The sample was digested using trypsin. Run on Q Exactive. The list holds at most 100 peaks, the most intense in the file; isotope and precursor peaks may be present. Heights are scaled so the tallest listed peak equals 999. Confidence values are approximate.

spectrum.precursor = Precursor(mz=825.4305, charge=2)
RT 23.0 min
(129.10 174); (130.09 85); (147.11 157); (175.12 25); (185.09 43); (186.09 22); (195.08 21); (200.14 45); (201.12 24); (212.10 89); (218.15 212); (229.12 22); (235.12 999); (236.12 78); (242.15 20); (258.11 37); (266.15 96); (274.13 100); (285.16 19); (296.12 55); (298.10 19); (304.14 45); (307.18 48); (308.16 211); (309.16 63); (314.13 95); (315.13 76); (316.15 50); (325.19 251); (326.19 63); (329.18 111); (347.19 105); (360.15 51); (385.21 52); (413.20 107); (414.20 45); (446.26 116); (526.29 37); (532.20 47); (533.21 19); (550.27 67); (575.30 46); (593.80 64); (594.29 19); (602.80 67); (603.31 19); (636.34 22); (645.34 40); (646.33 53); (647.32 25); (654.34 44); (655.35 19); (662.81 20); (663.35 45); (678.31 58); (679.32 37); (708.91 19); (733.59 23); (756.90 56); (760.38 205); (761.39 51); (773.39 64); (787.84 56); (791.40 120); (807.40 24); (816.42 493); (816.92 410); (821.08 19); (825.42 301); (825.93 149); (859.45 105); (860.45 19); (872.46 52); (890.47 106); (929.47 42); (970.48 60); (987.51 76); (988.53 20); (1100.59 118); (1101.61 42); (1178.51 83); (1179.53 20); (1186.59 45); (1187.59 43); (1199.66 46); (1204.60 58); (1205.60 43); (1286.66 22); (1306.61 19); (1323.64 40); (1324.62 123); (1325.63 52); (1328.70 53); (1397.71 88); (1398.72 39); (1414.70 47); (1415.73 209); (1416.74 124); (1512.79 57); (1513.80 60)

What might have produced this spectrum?
HPSEVLQVGQEVEAK
Confidence: 99%

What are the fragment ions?
129.10 [y1-H2O], 130.09 [y1-NH3], 147.11 [y1], 185.09 [internal-PS], 186.09 [internal-GQ], 200.14 [y2-H2O], 201.12 [y2-NH3], 218.15 [y2], 229.12 [internal-EV], 235.12 [b2], 236.12 [b2 M+1], 242.15 [internal-LQ], 258.11 [internal-QE], 285.16 [internal-QVG], 296.12 [internal-PSE-H2O], 304.14 [b3-H2O], 314.13 [internal-PSE], 315.13 [internal-GQE], 316.15 [internal-SEV], 329.18 [y3-H2O], 347.19 [y3], 413.20 [internal-PSEV], 414.20 [internal-VGQE], 446.26 [y4], 550.27 [b5], 575.30 [y5], 593.80 [b11-H2O²⁺], 594.29 [b11-NH3²⁺], 602.80 [b11²⁺], 603.31 [b11²⁺ M+1], 645.34 [b6-H2O], 654.34 [internal-PSEVLQ], 655.35 [internal-PSEVLQ M+1], 663.35 [b6], 756.90 [y14²⁺], 760.38 [y7], 761.39 [y7 M+1], 773.39 [b7-H2O], 791.40 [b7], 816.42 [prec-H2O²⁺], 816.92 [prec-H2O²⁺ M+1], 859.45 [y8], 860.45 [y8 M+1], 872.46 [b8-H2O], 890.47 [b8], 970.48 [y9-NH3], 987.51 [y9], 1100.59 [y10], 1186.59 [b11-H2O], 1187.59 [b11-H2O M+1], 1199.66 [y11], 1204.60 [b11], 1205.60 [b11 M+1], 1328.70 [y12], 1397.71 [y13-H2O], 1398.72 [y13-H2O M+1], 1414.70 [b13-H2O], 1415.73 [y13], 1416.74 [y13 M+1], 1512.79 [y14], 1513.80 [y14 M+1]

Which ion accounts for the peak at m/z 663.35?
Ion b6 is the peak at m/z 663.35: the first 6 residues (HPSEVL), charge 1+.

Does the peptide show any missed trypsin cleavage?
No missed cleavages.